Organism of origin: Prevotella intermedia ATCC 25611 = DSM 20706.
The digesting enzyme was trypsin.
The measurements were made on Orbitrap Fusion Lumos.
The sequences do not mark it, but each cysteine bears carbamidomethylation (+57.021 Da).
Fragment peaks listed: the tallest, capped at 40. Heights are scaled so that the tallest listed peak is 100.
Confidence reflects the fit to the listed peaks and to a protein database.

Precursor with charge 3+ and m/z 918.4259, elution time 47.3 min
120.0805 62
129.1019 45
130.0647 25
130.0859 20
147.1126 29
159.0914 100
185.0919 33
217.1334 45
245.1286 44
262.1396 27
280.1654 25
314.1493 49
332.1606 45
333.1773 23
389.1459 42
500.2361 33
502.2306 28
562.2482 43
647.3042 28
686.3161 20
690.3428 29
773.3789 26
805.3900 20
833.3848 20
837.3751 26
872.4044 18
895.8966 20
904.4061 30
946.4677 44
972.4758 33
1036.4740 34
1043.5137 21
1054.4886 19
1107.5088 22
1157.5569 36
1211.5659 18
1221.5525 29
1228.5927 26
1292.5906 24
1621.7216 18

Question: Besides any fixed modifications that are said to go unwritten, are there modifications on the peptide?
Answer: Yes, the peptide has oxidation on M18.

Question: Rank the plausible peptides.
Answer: FPSISDWIWSNQANAAQM(ox)KNDADK (high, 99%)

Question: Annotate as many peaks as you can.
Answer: Imm-W 159.0914; Imm-F 120.0805; b3-18 314.1493; a2 217.1334; b3 332.1606; y1-18 129.1019; b2 245.1286; b8 946.4677; y5 562.2482; internal SDW 389.1459; y11-64 1157.5569; y9 1036.4740; y9-64 972.4758; internal PSISD 500.2361; internal PS 185.0919; y16^2 904.4061; y1 147.1126; y6 690.3428; y11 1221.5525; internal ISDW 502.2306; b6 647.3042; y2 262.1396; y7 837.3751; y12-64 1228.5927; y7-64 773.3789; y12 1292.5906; y3 333.1773; y10 1107.5088; y10-64 1043.5137; y16-17^2 895.8966; a7 805.3900; y1-17 130.0859; internal PSISDW 686.3161; b7 833.3848; y15 1621.7216; y21^2 1211.5659; y16-64^2 872.4044

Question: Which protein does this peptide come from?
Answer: Tetratricopeptide repeat protein (CUC04_04770, A0A2G9IG65), residues 381 to 404 (shared; other genes: 9).